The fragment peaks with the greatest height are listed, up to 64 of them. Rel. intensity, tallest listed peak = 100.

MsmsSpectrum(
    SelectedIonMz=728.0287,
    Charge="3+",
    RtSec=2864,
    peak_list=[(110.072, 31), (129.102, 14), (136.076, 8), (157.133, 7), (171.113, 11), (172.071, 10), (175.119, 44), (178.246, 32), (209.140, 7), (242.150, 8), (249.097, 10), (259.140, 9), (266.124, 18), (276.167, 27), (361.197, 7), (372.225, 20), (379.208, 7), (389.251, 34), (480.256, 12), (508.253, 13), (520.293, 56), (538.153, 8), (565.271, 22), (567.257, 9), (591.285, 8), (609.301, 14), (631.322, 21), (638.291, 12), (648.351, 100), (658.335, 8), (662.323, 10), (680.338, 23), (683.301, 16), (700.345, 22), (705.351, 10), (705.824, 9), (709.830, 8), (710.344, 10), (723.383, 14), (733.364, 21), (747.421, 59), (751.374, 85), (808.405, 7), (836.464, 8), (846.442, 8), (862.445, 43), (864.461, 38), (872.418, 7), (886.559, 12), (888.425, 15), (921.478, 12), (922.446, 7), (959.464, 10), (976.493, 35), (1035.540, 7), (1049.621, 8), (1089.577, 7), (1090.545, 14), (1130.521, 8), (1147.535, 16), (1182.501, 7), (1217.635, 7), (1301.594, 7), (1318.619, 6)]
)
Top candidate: LGAEHTAAIGNGNNDVQMLTR
Probability correct: 99%
Formula: C89H148N30O32S | Calculated mass: 2181.0597 Da | Precursor mass error: +2.1 ppm | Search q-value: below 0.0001 | Protein's organism: Moorella thermoacetica | Neutral mass: 2181.064 Da | Stretches of unproven order: L1-G2, E4-H5, N11-N13
Fragment annotation: 110.072 (immonium H), 171.113 (b2), 172.071 (internal-GN), 175.119 (y1), 242.150 (b3), 259.140 (y2-NH3), 276.167 (y2), 372.225 (y3-NH3), 389.251 (y3), 480.256 (a5), 508.253 (b5), 520.293 (y4), 565.271 (y10-H2O 2+), 591.285 (b6-H2O), 609.301 (b6), 631.322 (y5-NH3), 648.351 (y5), 662.323 (b7-H2O), 680.338 (b7), 723.383 (a8), 733.364 (b8-H2O), 747.421 (y6), 751.374 (b8), 836.464 (a9), 846.442 (b9-H2O), 862.445 (y7), 864.461 (b9), 921.478 (b10), 959.464 (y8-NH3), 976.493 (y8), 1130.521 (y10-NH3), 1301.594 (y12-NH3), 1318.619 (y12)

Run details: The sample analysed here came from Moorella thermoacetica ATCC 39073. Recorded for this sample: strain: ATCC 39073. The peptides result from digestion with trypsin. The spectra come from Orbitrap Fusion Lumos, and fragmentation was by HCD.